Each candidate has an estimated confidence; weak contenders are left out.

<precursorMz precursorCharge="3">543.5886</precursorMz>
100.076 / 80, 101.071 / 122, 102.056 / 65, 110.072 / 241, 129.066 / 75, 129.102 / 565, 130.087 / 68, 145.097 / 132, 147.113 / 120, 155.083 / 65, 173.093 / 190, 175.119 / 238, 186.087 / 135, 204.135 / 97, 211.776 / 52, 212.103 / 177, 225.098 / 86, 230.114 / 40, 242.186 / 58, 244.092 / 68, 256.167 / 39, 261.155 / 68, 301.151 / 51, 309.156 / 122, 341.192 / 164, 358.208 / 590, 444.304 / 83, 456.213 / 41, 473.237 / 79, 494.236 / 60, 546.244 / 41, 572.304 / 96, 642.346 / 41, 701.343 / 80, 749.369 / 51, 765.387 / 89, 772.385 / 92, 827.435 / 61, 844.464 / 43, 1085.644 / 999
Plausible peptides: {"ATGAGQQDQAEVDPNK": 0.99}
Modifications: none
Chemical formula: C65H105N21O28
Theoretical neutral mass: 1627.7438 Da
Backbone bonds with an ion: 10 of 15
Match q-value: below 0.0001
From protein: Dihydrolipoyllysine-residue acetyltransferase component of pyruvate dehydrogenase complex (pdhC, P21883)
Position in protein: 123-138
Protein's organism: Bacillus subtilis
Fragment assignments: 147.113 [y1], 261.155 [y2], 358.208 [y3], 473.237 [y4], 572.304 [y5], 701.343 [y6], 772.385 [y7], 173.093 [b2], 230.114 [b3], 301.151 [b4], 129.102 [y1-H2O], 130.087 [y1-NH3], 456.213 [y4-NH3], 155.083 [b2-H2O], 212.103 [b3-H2O], 145.097 [a2], 186.087 [internal GAG], 101.071 [imm. Q], 102.056 [imm. E]

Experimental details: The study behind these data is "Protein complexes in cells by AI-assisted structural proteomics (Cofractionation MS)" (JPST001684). The sample was obtained from Bacillus subtilis subsp. subtilis str. 168. Conditions of this sample: strain: 168. Proteins were proteolysed with trypsin. Instrument used: Q Exactive.